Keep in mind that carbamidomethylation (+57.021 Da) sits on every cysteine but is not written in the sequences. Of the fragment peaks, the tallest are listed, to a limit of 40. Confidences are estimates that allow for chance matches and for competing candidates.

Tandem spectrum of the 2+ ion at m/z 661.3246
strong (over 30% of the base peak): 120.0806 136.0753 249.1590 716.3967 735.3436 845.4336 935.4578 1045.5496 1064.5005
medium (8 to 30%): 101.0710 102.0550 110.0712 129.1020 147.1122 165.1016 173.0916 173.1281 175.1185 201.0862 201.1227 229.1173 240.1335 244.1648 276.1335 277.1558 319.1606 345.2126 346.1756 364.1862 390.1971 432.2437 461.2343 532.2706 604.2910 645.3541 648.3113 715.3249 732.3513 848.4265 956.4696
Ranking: {"ASVESLSQDVMR": "99%"}
Modifications: none
Bond coverage: 6 of 11
Source protein: Vacuolar protein sorting-associated protein 52 homolog (Vps52, Q8C754)
Protein positions: 651-662
Neutral mass: 1320.635 Da
Annotation: 101.0710: immonium Q | 102.0550: immonium E | 175.1185: y1+ | 240.1335: b3-H2O+ | 648.3113: y5+ | 735.3436: y6+ | 848.4265: y7+ | 935.4578: y8+ | 1064.5005: y9+
Likely interfering peptide: EAFQEALAAAGDK, charge 2, m/z 660.83; its peaks: 147.1122: y1+ | 201.0862: b2+ | 319.1606: y3+ | 390.1971: y4+ | 461.2343: y5+ | 532.2706: y6+ | 645.3541: y7+ | 845.4336: y9+

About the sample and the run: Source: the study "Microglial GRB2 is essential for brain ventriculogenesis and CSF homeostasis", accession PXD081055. The sample material stems from Mus musculus. Sample details: material: whole brain; genotype: wild type (Grb2 fl/fl control). The digest was prepared with trypsin. Fragmentation was carried out by HCD, with Q Exactive Plus as the instrument.